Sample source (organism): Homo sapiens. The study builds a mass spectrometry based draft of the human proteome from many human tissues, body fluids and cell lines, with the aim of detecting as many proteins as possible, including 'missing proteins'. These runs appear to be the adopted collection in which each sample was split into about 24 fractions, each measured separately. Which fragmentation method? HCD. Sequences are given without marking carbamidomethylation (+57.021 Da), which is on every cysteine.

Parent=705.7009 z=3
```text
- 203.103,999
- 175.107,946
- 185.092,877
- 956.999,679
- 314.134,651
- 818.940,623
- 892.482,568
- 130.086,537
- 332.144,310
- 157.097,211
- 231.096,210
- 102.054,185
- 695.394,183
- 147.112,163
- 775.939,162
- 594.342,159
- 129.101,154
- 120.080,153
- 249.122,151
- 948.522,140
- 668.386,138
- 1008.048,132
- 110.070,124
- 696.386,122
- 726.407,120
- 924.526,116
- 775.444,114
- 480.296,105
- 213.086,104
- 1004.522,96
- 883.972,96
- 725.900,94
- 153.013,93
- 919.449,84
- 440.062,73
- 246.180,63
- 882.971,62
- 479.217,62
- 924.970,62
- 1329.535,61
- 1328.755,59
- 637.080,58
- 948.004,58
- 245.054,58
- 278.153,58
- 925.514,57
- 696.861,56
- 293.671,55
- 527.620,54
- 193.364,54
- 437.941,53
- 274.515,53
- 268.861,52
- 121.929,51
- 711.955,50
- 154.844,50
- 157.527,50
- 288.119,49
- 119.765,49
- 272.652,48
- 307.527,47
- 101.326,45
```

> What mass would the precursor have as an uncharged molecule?
First m/z − 1.00728, then × 3: 2114.081 Da.

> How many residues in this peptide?
20 residues long.

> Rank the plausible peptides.
TTEFSVDARALTQTGGPHVK
Match confidence: almost certain, 99%

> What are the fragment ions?
m/z 102.054: imm E
m/z 110.070: imm H
m/z 120.080: imm F
m/z 129.101: y1-H2O
m/z 130.086: y1-NH3
m/z 147.112: y1
m/z 175.107: a2
m/z 185.092: b2-H2O
m/z 203.103: b2
m/z 246.180: y2
m/z 314.134: b3-H2O
m/z 332.144: b3
m/z 479.217: b4
m/z 480.296: y4
m/z 594.342: y6
m/z 668.386: y13 2+
m/z 695.394: y7
m/z 725.900: y14 2+
m/z 726.407: y14 2+ 13C
m/z 775.444: y15 2+
m/z 775.939: y15 2+ 13C
m/z 818.940: y16 2+
m/z 883.972: y17-NH3 2+
m/z 892.482: y17 2+
m/z 948.004: y18-H2O 2+
m/z 956.999: y18 2+

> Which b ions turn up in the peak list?
b2, b3 and b4.